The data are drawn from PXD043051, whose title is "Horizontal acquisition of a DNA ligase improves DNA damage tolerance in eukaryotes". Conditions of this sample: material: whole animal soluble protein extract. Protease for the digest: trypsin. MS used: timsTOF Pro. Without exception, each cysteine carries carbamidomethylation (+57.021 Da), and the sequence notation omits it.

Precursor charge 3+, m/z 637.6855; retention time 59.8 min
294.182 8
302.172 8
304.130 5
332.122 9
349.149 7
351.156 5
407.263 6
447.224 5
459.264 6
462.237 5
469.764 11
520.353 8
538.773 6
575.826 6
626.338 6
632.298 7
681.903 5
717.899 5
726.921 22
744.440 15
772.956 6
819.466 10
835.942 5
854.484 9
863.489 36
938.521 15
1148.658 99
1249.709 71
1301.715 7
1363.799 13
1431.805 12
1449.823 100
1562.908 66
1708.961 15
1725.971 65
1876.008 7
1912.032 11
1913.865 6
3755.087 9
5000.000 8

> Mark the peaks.
294.182: y2+ +FK | 407.263: y3+ +I | 520.353: y4+ +L | 744.440: y6+ +SH | 938.521: y8+ +GH | 469.764: y8++ | 1148.658: y10+ +PL | 1249.709: y11+ +T | 681.903: y12++ +I | 1449.823: y13+ +S | 1562.908: y14+ +L | 1725.971: y15+ +Y | 863.489: y15++ | 349.149: b3+ +GQY | 462.237: b4+ +L | 1431.805: y13-H2O+ | 772.956: y14-H2O++ | 1708.961: y15-NH3+ | 854.484: y15-H2O++ | 332.122: b3-NH3+ | 302.172: internal SIT

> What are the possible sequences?
GQYLSITPLGHSHLIFK [99%]

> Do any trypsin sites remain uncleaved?
Missed sites: 0.